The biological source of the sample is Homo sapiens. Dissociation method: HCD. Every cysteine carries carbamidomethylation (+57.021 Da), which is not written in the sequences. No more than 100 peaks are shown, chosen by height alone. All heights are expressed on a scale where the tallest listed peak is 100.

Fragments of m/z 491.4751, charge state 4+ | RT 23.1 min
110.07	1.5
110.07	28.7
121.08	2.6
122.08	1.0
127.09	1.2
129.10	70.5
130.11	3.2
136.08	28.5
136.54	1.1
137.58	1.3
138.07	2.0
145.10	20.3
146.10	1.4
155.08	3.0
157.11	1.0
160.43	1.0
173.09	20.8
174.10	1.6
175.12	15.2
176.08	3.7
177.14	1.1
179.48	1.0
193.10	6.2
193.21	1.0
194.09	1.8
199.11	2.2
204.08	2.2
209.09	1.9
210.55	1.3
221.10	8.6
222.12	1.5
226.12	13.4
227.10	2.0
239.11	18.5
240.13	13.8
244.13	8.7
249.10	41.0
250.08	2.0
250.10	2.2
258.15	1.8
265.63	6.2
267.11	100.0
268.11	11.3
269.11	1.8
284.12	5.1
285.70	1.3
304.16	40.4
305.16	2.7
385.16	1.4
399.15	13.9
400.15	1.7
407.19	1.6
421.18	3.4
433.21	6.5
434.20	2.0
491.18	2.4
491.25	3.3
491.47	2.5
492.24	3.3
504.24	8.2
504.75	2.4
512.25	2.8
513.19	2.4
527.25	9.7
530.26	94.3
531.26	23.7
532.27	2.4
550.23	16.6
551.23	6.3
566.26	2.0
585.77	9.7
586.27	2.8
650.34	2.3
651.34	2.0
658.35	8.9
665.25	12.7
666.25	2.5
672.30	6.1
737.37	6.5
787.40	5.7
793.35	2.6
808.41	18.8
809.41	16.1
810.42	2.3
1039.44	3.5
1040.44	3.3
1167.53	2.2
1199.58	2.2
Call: HEPGEDKYGYEKPEER (confidence 99%)
PTMs: none | Theoretical neutral mass: 1961.8755 Da | Source protein: Ubiquitin-conjugating enzyme E2 G1 (UBE2G1, P62253) | Residues: 95-110 | Species: Homo sapiens | Neutral mass: 1961.871 Da
Annotation: 110.07: imm. H | 127.09: internal PG-CO | 136.08: imm. Y | 155.08: internal PG | 157.11: y_1-H2O | 175.12: y_1 | 199.11: internal EP-CO | 209.09: internal EP-H2O | 227.10: internal EP | 239.11: a_2 | 240.13: internal EK-H2O | 244.13: internal DK | 249.10: b_2-H2O | 250.10: b_2-H2O M+1 | 258.15: internal EK | 265.63: y_4(2+) | 267.11: b_2 | 268.11: b_2 M+1 | 269.11: b_2 M+2 | 284.12: internal EPG | 304.16: y_2 | 305.16: y_2 M+1 | 399.15: internal PGED | 400.15: internal PGED M+1 | 421.18: b_4 | 433.21: y_3 | 434.20: y_3 M+1 | 491.47: precursor(4+) | 504.24: y_8(2+) | 504.75: y_8(2+) M+1 | 512.25: y_4-H2O | 513.19: internal YGYE | 527.25: internal PGEDK | 530.26: y_4 | 531.26: y_4 M+1 | 532.27: y_4 M+2 | 550.23: b_5 | 551.23: b_5 M+1 | 566.26: y_14(3+) | 585.77: y_9(2+) | 586.27: y_9(2+) M+1 | 658.35: y_5 | 665.25: b_6 | 666.25: b_6 M+1 | 787.40: y_6 | 793.35: b_7